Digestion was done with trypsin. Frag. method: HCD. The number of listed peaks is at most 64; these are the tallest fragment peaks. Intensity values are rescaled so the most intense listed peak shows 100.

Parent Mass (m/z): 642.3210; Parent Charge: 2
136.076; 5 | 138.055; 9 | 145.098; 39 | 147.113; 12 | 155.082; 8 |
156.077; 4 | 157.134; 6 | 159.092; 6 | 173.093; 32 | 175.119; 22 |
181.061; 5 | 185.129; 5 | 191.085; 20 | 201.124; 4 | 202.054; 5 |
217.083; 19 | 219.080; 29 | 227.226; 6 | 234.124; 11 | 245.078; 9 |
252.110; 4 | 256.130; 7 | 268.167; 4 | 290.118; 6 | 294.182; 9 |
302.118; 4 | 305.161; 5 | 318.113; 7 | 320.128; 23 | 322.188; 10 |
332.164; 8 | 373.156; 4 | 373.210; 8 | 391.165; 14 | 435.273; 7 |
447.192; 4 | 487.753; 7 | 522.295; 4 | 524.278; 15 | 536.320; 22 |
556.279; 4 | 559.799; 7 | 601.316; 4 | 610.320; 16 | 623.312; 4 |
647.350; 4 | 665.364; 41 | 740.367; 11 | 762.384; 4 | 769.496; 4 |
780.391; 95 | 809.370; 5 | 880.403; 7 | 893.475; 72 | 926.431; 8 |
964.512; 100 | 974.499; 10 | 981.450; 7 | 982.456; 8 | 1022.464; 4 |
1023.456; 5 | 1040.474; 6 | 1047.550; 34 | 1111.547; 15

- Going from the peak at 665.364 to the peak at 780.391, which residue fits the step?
  The difference is 115.027, which corresponds to aspartate (D), residue mass 115.027.

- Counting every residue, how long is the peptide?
  Number of residues: 11.

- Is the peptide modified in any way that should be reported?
  Yes, this peptide has oxidation on M3.

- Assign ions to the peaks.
  a2 = 145.098, b2-H2O = 155.082, int AL-CO = 157.134, b2 = 173.093, y1 = 175.119, int AL = 185.129, int AM[Oxidation]-CO = 191.085, int DE-CO = 217.083, int AM[Oxidation] = 219.080, int DE = 245.078, b3-CH4SO = 256.130, int AM[Oxidation]A = 290.118, b3-H2O = 302.118, y2-NH3 = 305.161, b3 = 320.128, y2 = 322.188, int M[Oxidation]AL = 332.164, b4-H2O = 373.156, b4 = 391.165, y3 = 435.273, int M[Oxidation]ALD = 447.192, y9-CH4SO 2+ = 524.278, y4 = 536.320, y9 2+ = 556.279, precursor-CH4SO 2+ = 610.320, y5-H2O = 647.350, y5 = 665.364, y6-H2O = 762.384, y6 = 780.391, y7 = 893.475, y8 = 964.512, y9-CH4SO = 1047.550, y9 = 1111.547

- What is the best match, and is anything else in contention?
  TAM[Oxidation]ALDETLFR
Match confidence: 0.99

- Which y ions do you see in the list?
  y1, y2, y3, y4, y5, y6, y7, y8 and y9.

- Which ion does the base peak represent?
  The peak at m/z 964.512 is y8: the last 8 residues (ALDETLFR), charge 1+.

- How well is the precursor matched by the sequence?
  Referenced to the computed m/z of 642.3186, the error is +3.7 ppm.